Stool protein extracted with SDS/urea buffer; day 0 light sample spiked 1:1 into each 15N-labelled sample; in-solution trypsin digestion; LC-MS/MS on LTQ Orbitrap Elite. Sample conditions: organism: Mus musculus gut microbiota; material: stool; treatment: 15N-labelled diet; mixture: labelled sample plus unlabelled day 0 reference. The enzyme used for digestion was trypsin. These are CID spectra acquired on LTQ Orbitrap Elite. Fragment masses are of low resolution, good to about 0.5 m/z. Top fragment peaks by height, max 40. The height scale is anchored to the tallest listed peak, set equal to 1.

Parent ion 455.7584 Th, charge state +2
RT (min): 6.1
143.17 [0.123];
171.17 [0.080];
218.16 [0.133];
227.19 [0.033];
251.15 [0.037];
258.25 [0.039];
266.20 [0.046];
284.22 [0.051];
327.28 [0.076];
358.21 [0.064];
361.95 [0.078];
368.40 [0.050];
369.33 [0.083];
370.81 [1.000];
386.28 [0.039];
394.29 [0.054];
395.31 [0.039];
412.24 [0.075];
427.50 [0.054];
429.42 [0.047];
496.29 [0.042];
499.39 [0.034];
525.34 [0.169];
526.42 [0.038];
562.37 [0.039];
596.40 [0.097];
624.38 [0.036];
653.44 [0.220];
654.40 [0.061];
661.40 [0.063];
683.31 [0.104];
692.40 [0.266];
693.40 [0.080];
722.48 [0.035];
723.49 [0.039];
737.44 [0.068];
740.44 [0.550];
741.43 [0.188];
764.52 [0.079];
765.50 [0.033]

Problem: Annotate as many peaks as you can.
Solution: [(284.22, "y2 +HK"), (412.24, "y3 +Q"), (525.34, "y4 +I"), (596.40, "y5 +A"), (653.44, "y6 +G"), (327.28, "y6++"), (740.44, "y7 +S"), (370.81, "y7++"), (171.17, "b2 +GI"), (258.25, "b3 +S"), (386.28, "b5 +GA"), (499.39, "b6 +I"), (764.52, "b8 +QH"), (266.20, "y2-H2O"), (394.29, "y3-H2O"), (722.48, "y7-H2O"), (723.49, "y7-NH3"), (143.17, "a2"), (358.21, "a5"), (526.42, "y4 iso1"), (654.40, "y6 iso1"), (741.43, "y7 iso1"), (765.50, "b8 iso1")]

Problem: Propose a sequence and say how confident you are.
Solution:
#1 GISGAIQHK (prob. 0.99)